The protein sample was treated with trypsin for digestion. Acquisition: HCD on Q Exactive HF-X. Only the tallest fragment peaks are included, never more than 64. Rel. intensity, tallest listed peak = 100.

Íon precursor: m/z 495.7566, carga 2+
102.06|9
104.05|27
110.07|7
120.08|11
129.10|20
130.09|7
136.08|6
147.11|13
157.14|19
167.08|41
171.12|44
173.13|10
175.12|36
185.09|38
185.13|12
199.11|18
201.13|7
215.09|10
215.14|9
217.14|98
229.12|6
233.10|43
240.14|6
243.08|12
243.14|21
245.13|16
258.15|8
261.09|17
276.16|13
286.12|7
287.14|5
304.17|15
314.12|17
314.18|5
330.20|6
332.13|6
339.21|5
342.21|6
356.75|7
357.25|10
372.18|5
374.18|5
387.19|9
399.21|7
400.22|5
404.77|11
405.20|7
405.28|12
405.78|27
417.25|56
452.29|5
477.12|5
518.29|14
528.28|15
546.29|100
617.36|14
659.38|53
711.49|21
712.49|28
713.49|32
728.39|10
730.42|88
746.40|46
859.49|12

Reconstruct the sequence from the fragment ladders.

The precursor sits at m/z 495.7566 with charge 2+, so the neutral mass is 989.499 Da.

y series, read from the C-terminus, beginning at water plus a proton (19.018):
y1 175.12: +156.10 = R
y2 304.17: +129.05 = E
y3 417.25: +113.08 = L/I
y4 546.29: +129.04 = E
y5 659.38: +113.09 = L/I
y6 730.42: +71.04 = A
From the final y ion to the whole peptide (MH+): 260.09 = a gap, perhaps E + M

Starting from a proton (1.007), the b series reads from the N-terminus:
b2 261.09: +260.08 = a gap, perhaps E + M
b3 332.13: +71.04 = A

The steps fix <260.08>ALELER, where a mass stands for residues that they leave open. Mass does not tell L from I, so L stands for either.

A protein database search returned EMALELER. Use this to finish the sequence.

- EM: calculated 260.083, observed 260.08
The peptide's calculated mass is 989.485 Da.

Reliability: 99%
Assignments: {"y1": 175.12, "y2": 304.17, "y3": 417.25, "y4": 546.29, "y5": 659.38, "y5++": 330.20, "y6": 730.42, "b2": 261.09, "b3": 332.13, "y2-NH3": 287.14, "y3-NH3": 400.22, "y4-H2O": 528.28, "b2-H2O": 243.08, "b3-H2O": 314.12, "a1": 102.06, "a2": 233.10, "int AL-CO": 157.14, "int AL": 185.13, "int LE-CO": 215.14, "int LE": 243.14, "int ALE": 314.18, "int ELE": 372.18, "M immonium": 104.05}
Looks chimeric with: MIEVLEEK/2 at m/z 495.77, with y1 147.11, b2 245.13, y2 276.16, b3 374.18, y3 405.20, y4 518.29, y5 617.36, y6 746.40, y7 859.49